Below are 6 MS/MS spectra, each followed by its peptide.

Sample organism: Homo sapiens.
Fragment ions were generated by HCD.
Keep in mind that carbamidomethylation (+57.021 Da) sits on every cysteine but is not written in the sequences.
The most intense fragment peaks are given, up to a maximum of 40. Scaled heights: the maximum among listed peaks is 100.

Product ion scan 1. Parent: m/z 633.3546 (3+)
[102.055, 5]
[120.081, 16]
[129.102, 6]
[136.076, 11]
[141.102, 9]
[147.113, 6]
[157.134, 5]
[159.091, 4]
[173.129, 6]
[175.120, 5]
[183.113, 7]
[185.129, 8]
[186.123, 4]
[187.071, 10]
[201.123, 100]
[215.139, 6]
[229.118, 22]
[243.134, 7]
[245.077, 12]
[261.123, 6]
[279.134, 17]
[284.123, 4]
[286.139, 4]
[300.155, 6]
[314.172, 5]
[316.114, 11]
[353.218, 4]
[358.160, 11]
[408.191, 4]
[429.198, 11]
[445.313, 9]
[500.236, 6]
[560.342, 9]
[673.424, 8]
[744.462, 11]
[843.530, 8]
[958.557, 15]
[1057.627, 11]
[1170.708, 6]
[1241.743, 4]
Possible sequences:
#1 DLADELALVDVALDKLKG	confident, 99%
Modifications: none; Protein match: L-lactate dehydrogenase C chain (LDHC, P07864); Organism: Homo sapiens
Fragment assignments: {"y4": 445.313, "y5 +D": 560.342, "y6 +L": 673.424, "y7 +A": 744.462, "y8 +V": 843.530, "y9 +D": 958.557, "y10 +V": 1057.627, "y11 +L": 1170.708, "y12 +A": 1241.743, "b2 +DL": 229.118, "b3 +A": 300.155, "y2-H2O": 186.123, "a2": 201.123, "int LA-CO": 157.134, "int LA": 185.129, "int AD": 187.071, "int EL-CO": 215.139, "int EL": 243.134, "int DE": 245.077, "int DVA": 286.139, "int ELA": 314.172, "int ADE": 316.114, "int DEL": 358.160, "int LADE": 429.198, "imm. E": 102.055}

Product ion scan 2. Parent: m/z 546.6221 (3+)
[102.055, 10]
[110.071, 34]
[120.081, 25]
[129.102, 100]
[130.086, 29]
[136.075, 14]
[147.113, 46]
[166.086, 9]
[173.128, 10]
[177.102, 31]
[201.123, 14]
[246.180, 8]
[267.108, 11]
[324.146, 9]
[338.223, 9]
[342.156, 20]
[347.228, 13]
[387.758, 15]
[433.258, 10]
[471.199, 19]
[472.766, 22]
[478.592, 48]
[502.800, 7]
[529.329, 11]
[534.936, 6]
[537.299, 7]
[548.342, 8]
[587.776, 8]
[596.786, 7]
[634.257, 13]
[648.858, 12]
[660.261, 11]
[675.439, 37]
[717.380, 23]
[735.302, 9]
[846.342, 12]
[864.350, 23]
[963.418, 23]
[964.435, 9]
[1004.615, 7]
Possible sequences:
#1 GFHEYTEVKTVTVK	confident, 99%
Modifications: none; Protein match: Aldehyde dehydrogenase 1A1 (ALDH1A1, P00352); Organism: Homo sapiens
Fragment assignments: {"y1 +K": 147.113, "y2 +V": 246.180, "y3 +T": 347.228, "y6 +KTV": 675.439, "y6(2+)": 338.223, "y7(2+) +V": 387.758, "y9(2+) +TE": 502.800, "y11(2+) +EY": 648.858, "y12(2+) +H": 717.380, "y12(3+)": 478.592, "b3 +GFH": 342.156, "b4 +E": 471.199, "b5 +Y": 634.257, "b6 +T": 735.302, "b7 +E": 864.350, "b8 +V": 963.418, "b10(2+) +KT": 596.786, "y1-H2O": 129.102, "y1-NH3": 130.086, "y5-H2O": 529.329, "b3-H2O": 324.146, "b7-H2O": 846.342, "b10-H2O(2+)": 587.776, "a2": 177.102, "int TV-CO": 173.128, "int TV": 201.123, "int HE": 267.108, "imm. E": 102.055, "imm. H": 110.071, "imm. F": 120.081, "imm. Y": 136.075}

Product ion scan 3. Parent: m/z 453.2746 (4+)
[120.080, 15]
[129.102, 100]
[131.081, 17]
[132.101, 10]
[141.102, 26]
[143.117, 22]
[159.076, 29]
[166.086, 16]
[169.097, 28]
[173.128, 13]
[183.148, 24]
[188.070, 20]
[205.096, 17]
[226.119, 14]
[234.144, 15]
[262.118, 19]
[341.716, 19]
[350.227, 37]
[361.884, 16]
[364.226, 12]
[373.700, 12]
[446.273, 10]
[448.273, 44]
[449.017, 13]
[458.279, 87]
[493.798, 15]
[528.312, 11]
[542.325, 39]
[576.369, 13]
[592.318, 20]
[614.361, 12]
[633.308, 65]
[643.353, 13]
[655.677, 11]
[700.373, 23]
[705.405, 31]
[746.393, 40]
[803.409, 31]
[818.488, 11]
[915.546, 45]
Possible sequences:
#1 KVSNKGLPAPIEKTISK	confident, 99%
Modifications: none; Protein match: Immunoglobulin heavy constant gamma 2 (IGHG2, P01859); Organism: Homo sapiens
Fragment assignments: {"y2 +SK": 234.144, "y4 +TI": 448.273, "y5 +K": 576.369, "y6 +E": 705.405, "y7 +I": 818.488, "y8 +P": 915.546, "y8(2+)": 458.279, "y9(2+) +A": 493.798, "y10(2+) +P": 542.325, "y10(3+)": 361.884, "y15(3+)": 528.312, "b6": 614.361, "b7(2+) +L": 364.226, "y1-H2O": 129.102, "parent-NH3(4+)": 449.017}

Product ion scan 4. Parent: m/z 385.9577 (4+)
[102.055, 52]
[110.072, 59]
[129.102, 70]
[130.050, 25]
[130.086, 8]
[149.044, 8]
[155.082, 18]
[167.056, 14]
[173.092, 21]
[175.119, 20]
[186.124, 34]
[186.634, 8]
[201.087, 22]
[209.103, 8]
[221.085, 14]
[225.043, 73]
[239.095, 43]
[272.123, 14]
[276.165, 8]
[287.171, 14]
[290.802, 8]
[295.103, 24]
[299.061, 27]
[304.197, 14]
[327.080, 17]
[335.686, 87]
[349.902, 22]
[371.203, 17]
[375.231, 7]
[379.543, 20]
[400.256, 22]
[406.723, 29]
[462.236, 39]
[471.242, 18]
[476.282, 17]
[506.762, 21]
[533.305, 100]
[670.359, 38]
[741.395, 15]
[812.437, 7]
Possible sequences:
#1 GKTIEAEAAHGTVTR	confident, 99%
Modifications: none; Protein match: Isocitrate dehydrogenase [NADP], mitochondrial (IDH2, P48735); Organism: Homo sapiens
Fragment assignments: {"y1 +R": 175.119, "y2 +T": 276.165, "y3 +V": 375.231, "y4 +T": 476.282, "y5 +G": 533.305, "y6 +H": 670.359, "y6(2+)": 335.686, "y7 +A": 741.395, "y7(2+)": 371.203, "y8 +A": 812.437, "y8(2+)": 406.723, "y9(2+) +E": 471.242, "y10(2+) +A": 506.762, "b2 +GK": 186.124, "b3 +T": 287.171, "b4 +I": 400.256, "y9-H2O(2+)": 462.236, "int EA-CO": 173.092, "int EA": 201.087, "int AH": 209.103, "int AEA": 272.123, "imm. E": 102.055, "imm. H": 110.072}

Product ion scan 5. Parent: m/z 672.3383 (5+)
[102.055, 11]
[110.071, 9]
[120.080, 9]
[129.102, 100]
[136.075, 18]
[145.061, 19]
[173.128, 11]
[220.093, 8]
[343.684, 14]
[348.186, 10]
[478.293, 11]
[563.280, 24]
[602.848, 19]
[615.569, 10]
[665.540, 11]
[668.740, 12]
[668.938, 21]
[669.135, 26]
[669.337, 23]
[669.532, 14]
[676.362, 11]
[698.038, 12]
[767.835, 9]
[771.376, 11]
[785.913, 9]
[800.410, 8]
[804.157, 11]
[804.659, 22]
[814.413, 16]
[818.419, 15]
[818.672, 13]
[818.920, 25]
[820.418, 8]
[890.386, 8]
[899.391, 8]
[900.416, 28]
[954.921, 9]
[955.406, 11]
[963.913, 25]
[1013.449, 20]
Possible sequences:
#1 SGNGRELGEYGFHEYTEVKTVTVKISQKNS	fairly confident, 90%
Modifications: none; Protein match: Aldehyde dehydrogenase 1A1 (ALDH1A1, P00352); Organism: Homo sapiens
Fragment assignments: {"y2 +NS": 220.093, "y3 +K": 348.186, "y5 +SQ": 563.280, "y6 +I": 676.362, "y11(2+)": 602.848, "b2 +SG": 145.061, "b8": 771.376, "b9 +E": 900.416, "b16(2+)": 899.391, "b17(2+) +E": 963.913, "b18(2+) +V": 1013.449, "b16-H2O(2+)": 890.386, "b17-H2O(2+)": 954.921, "b17-NH3(2+)": 955.406, "parent-H2O(5+)": 668.740, "parent-NH3(5+)": 668.938, "imm. E": 102.055, "imm. H": 110.071, "imm. F": 120.080, "imm. Y": 136.075, "parent-NH3(5+) iso1": 669.135, "parent-NH3(5+) iso2": 669.337, "parent-NH3(5+) iso3": 669.532}

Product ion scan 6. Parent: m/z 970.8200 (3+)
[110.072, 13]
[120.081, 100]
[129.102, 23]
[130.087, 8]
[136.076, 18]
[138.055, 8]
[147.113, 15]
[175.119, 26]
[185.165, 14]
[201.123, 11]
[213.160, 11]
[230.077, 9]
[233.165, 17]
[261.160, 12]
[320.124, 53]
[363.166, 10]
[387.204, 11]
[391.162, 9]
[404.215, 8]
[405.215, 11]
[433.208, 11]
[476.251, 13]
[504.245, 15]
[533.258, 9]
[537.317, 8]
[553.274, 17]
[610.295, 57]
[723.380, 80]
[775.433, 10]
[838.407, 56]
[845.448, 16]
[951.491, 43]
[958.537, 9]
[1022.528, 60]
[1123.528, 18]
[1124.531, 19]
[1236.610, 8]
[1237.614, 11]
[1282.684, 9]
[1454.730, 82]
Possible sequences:
#1 [+42.0106]-PTFVRSIPDGSEKGDFIALDLGGSSFR	fairly confident, 85%
#2 something unlisted	doubtful, 15%
Modifications: acetylation on the N-terminus; Protein match: Hexokinase-1 (HK1, P19367); Organism: Homo sapiens
Fragment assignments: {"y1 +R": 175.119, "y5": 553.274, "y6 +G": 610.295, "y7 +L": 723.380, "y8 +D": 838.407, "y9 +L": 951.491, "y9(2+)": 476.251, "y10 +A": 1022.528, "y12 +FI": 1282.684, "y14 +GD": 1454.730, "int SI": 201.123, "int FI-CO": 233.165, "int FI": 261.160, "int GDF": 320.124, "int GDFI": 433.208, "imm. F": 120.081}